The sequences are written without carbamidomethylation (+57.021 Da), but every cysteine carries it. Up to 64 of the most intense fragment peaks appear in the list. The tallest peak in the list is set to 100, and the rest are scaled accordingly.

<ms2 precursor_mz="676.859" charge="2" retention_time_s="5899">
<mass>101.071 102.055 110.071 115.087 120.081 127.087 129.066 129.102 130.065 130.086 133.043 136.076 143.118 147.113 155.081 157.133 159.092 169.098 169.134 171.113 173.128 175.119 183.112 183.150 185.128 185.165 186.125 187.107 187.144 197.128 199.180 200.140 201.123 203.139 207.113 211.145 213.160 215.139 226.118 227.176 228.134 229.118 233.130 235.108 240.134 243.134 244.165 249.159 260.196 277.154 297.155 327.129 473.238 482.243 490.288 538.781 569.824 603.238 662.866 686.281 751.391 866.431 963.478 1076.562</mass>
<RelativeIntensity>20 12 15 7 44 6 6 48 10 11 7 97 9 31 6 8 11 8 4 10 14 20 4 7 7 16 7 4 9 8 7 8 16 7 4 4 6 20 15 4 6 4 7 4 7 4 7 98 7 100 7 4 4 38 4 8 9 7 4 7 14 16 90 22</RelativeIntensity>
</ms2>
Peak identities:
147.113 → y(1) +K
260.196 → y(2) +I
490.288 → y(4) +ET
751.391 → y(6) +NF
866.431 → y(7) +D
963.478 → y(8) +P
482.243 → y(8)++
1076.562 → y(9) +L
538.781 → y(9)++
277.154 → b(2) +YL
129.102 → y(1)-H2O
130.086 → y(1)-NH3
473.238 → y(8)-H2O++
249.159 → a(2)
183.150 → internal LP-CO
187.144 → internal TI-CO
197.128 → internal TI-H2O
199.180 → internal LL-CO
211.145 → internal LP
215.139 → internal TI
227.176 → internal LL
327.129 → internal PDN
603.238 → internal PDNFE
102.055 → immonium E
120.081 → immonium F
136.076 → immonium Y
Rank 1: YLLPDNFETIK
Estimated confidence: firm, 99%
Modifications: none
Formula: C64H97N13O19
Matched intensity: 69%
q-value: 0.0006
Order not fixed by the main ion series: Y1-L2, N6-F7, E8-T9

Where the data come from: The proteins were cleaved with trypsin.